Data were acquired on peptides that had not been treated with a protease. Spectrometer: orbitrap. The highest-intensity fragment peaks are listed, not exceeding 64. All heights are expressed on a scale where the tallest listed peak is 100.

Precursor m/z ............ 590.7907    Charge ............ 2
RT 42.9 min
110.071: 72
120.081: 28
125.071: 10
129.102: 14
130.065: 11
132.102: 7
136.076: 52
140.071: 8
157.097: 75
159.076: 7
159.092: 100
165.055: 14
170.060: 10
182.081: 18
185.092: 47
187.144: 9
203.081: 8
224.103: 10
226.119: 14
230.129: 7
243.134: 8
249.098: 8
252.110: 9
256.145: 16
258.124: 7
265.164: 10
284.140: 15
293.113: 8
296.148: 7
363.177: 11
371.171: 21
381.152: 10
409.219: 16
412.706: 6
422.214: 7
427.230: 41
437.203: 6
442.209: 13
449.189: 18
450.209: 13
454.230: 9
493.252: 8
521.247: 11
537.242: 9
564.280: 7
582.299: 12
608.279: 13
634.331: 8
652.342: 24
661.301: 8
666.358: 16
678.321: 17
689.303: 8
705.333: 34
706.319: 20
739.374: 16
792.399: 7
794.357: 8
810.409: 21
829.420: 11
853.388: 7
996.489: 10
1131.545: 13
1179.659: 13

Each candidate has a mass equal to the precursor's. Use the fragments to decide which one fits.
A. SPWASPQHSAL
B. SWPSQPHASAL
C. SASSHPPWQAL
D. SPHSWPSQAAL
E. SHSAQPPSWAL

Select A (SPWASPQHSAL). A count of matched b and y ions gives 9 for A, 4 for B, 2 for C, 3 for D and 3 for E.

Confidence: confident, 99%
Peaks accounted for:
m/z 110.071: imm. H
m/z 132.102: y1
m/z 157.097: a2
m/z 159.076: int(AS)
m/z 159.092: imm. W
m/z 185.092: b2
m/z 226.119: int(PQ)
m/z 230.129: int(WA-28)
m/z 256.145: int(PW-28)
m/z 258.124: int(WA)
m/z 284.140: int(PW)
m/z 363.177: int(PQH)
m/z 371.171: b3
m/z 409.219: y4-18
m/z 427.230: y4
m/z 437.203: b8-18^2+
m/z 442.209: b4
m/z 450.209: int(SPQH)
m/z 521.247: int(PQHSA)
m/z 608.279: b6-18
m/z 634.331: y6-18
m/z 652.342: y6
m/z 739.374: y7
m/z 792.399: y8-18
m/z 810.409: y8
m/z 996.489: y9